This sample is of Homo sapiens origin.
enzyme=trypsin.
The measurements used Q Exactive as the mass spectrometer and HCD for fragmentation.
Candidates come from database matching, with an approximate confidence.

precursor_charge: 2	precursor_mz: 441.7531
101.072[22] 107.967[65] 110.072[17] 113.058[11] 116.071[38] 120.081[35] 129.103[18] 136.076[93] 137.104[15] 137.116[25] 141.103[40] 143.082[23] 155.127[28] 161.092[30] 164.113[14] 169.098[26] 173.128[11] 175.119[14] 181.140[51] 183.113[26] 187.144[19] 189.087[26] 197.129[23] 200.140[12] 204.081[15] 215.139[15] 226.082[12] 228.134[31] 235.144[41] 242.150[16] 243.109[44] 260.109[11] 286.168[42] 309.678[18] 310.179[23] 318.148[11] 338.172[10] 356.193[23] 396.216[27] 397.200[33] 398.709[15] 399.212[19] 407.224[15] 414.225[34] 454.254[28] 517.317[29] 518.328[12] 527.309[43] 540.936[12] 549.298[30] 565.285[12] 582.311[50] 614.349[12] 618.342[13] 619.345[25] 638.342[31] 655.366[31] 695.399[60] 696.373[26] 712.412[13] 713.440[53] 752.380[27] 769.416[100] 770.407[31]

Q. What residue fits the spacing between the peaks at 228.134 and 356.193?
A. The gap amounts to 128.059; the matching residue is glutamine (Q) at residue mass 128.059.

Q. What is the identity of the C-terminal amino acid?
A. K, that is, lysine.

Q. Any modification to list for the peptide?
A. Yes. To report: a heavy SILAC label on K7.

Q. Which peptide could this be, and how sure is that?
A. INQIQMK(+8), probability 0.99

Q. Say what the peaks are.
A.
101.072: Imm-Q
137.116: y1-H2O
155.127: y1
200.140: a2
228.134: b2
286.168: y2
356.193: b3
396.216: y3-H2O
397.200: y3-NH3
414.225: y3
527.309: y4
638.342: y5-NH3
655.366: y5
752.380: y6-NH3
769.416: y6

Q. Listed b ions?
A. b2 and b3.